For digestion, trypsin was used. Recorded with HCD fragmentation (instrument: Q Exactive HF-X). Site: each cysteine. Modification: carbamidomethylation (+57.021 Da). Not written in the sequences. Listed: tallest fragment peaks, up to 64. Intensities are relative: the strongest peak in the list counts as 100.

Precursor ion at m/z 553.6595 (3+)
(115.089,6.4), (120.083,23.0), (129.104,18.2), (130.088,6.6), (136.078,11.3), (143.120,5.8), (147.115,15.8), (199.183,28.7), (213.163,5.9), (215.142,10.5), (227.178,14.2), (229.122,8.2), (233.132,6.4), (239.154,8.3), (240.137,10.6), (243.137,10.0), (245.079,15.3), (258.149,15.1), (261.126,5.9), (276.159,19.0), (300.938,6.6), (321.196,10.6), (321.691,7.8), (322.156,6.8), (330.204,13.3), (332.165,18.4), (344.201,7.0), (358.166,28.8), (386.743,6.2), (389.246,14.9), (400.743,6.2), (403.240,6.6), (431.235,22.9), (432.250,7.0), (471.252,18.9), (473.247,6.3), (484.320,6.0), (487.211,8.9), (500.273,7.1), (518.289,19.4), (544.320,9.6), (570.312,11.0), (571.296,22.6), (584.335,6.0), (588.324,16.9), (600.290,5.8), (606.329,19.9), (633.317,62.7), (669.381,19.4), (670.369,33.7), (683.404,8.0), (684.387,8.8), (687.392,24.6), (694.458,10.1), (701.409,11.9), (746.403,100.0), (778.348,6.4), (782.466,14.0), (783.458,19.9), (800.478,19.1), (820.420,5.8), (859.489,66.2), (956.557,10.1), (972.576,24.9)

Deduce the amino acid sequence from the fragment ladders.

The precursor's neutral mass is 1657.957 Da, given m/z 553.6595 and charge 3+.

From the C-terminus, the y series, with water plus one proton (19.018) as its origin:
y1 147.115: +128.097 = K
y2 276.159: +129.044 = E
y3 389.246: +113.087 = L/I
y4 518.289: +129.043 = E
y5 633.317: +115.028 = D
y6 746.403: +113.086 = L/I
y7 859.489: +113.086 = L/I
y8 972.576: +113.087 = L/I
Subtracting the last y ion from MH+: 686.39 = residues left unassigned

Here is the b series, read from the N-terminus and starting from a proton (1.007):
b 588.324: +587.317 = residues left unassigned
b 687.392: +99.068 = V
b 800.478: +113.086 = L/I

Partial sequence: <gap 587.317>VLLLDELEK. Any L could be I.

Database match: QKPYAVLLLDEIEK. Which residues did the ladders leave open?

QKPYA weighs 587.307, for the gap of 587.317.
Whole peptide: calculated 1657.929 Da, measured 1657.957.

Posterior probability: 0.99
Fragment matches: b_2-H2O++ (120.083), y_1-H2O (129.104), y_1-NH3 (130.088), imm. Y (136.078), y_1 (147.115), int LL-CO (199.183), int VL (213.163), int EI-CO (215.142), int LL (227.178), int LD (229.122), int PY-CO (233.132), b_2-H2O (239.154), b_2-NH3 (240.137), int EI (243.137), int DE (245.079), y_2-H2O (258.149), int PY (261.126), y_2 (276.159), int PYA (332.165), b_6++ (344.201), int LDE (358.166), y_3 (389.246), b_7++ (400.743), int PYAV (431.235), int LLDE (471.252), int DEIE (487.211), y_4 (518.289), int PYAVL (544.320), b_5-H2O (570.312), b_5-NH3 (571.296), b_5 (588.324), y_5 (633.317), b_6-H2O (669.381), b_6-NH3 (670.369), b_12-H2O++ (683.404), b_6 (687.392), y_6 (746.403), b_7-H2O (782.466), b_7-NH3 (783.458), b_7 (800.478), y_7 (859.489), y_8 (972.576)
Further peaks fit a co-eluting peptide: KLELPLFDVSSSGIR (3+), giving b_4 (484.320), y_6 (606.329), b_6 (694.458), b_8 (956.557)